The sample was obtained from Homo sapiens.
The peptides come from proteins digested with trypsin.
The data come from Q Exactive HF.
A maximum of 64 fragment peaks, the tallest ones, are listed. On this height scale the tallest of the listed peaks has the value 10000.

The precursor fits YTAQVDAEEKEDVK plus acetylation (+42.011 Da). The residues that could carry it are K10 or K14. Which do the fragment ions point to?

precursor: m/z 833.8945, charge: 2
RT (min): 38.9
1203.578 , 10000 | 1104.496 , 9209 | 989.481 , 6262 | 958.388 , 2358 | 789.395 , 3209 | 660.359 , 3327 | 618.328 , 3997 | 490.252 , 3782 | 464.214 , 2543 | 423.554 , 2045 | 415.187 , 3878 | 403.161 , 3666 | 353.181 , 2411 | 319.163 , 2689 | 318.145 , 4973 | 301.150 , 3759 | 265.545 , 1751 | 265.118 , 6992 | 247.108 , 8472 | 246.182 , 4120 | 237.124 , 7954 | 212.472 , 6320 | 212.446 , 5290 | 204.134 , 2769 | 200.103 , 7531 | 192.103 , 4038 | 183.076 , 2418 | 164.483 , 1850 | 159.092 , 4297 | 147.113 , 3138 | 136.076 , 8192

site: K10 | peptide: YTAQVDAEEK(ac)EDVK. It is K10, and not K14, that fits y1 at 147.113, y2 at 246.182 and y4 at 490.252.

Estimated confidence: very high
Annotation: 136.076 Imm-Y, 147.113 y1, 200.103 AQ internal, 237.124 a2, 246.182 y2, 247.108 b2-18, 265.118 b2, 301.150 TAQ internal, 318.145 b3-18, 464.214 b4, 490.252 y4, 660.359 y5, 789.395 y6, 989.481 y8, 1104.496 y9, 1203.578 y10